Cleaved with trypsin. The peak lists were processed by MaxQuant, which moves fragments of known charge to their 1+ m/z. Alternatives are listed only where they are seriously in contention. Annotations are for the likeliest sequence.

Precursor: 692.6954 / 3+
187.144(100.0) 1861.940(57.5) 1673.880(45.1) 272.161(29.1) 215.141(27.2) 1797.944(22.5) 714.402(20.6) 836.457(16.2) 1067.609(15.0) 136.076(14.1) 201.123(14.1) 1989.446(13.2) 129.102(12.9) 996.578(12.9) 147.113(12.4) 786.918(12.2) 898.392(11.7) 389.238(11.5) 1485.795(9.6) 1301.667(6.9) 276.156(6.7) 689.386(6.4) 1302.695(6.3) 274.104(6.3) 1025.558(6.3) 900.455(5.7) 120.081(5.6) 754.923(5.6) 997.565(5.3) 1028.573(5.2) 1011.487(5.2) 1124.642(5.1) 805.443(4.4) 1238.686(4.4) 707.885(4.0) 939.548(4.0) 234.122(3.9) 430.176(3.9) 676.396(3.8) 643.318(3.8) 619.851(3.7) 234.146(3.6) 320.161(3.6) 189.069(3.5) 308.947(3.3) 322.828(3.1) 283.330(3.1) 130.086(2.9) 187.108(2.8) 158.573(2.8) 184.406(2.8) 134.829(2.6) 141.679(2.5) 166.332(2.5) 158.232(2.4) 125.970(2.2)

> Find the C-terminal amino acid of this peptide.
Lysine, i.e. K.

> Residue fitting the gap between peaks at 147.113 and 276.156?
Difference 129.043, in line with glutamate (E) (residue mass 129.043).

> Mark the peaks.
y1 +K at 147.113, y2 +E at 276.156, y3 +I at 389.238, y6 +PID at 714.402, y8 +PK at 939.548, y9 +G at 996.578, y10 +A at 1067.609, y12 +SM[+15.9949] at 1301.667, y13++ +I at 707.885, y14 +A at 1485.795, y16 +TS at 1673.880, y18 +GM at 1861.940, b2 +TL at 215.141, b3 +G at 272.161, b16++ at 786.918, y1-H2O at 129.102, y1-NH3 at 130.086, y18-CH4SO at 1797.944, a2 at 187.144, int GM at 189.069, int IS at 201.123

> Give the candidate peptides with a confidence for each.
TLGMTSAISM[+15.9949]AGPKPIDIEK (high, 99%)

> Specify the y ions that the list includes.
y1, y2, y3, y6, y8, y9, y10, y12, y13, y14, y16 and y18.

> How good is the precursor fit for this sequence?
The calculated value is m/z 692.6954, and the resulting error is +0.1 ppm.

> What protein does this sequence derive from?
Poly(A) polymerase (LOC118276645, A0A2H1VVS6, Spodoptera frugiperda), residues 35 to 54; number of other genes with the same peptide: 2.